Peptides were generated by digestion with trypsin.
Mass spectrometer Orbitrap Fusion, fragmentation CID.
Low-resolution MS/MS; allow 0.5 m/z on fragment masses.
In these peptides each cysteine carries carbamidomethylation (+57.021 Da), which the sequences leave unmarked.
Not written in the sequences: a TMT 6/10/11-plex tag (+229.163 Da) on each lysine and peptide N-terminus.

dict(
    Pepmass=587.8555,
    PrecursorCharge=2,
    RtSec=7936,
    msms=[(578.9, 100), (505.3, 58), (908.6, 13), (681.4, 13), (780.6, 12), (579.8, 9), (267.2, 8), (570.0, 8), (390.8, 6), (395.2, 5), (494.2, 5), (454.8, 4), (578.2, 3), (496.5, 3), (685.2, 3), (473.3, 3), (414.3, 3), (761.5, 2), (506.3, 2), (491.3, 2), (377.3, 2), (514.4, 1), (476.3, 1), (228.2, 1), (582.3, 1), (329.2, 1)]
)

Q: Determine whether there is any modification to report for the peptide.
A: No.

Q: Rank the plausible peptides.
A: LAPAVVQTF, very strong, 99%

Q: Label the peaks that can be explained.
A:
267.2: y2
395.2: y3
494.2: y4
761.5: y7
414.3: b2
582.3: b4
681.4: b5
780.6: b6
908.6: b7
476.3: y4-H2O
578.9: prec-H2O++

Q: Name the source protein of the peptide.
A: Vacuolar membrane protease (PAPYR_1051, A0ABQ8UTE9), residues 644 to 652.

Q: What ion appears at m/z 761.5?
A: The m/z 761.5 peak is y7, meaning the last 7 residues (PAVVQTF), charge 1+.

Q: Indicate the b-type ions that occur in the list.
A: b2, b4, b5, b6 and b7.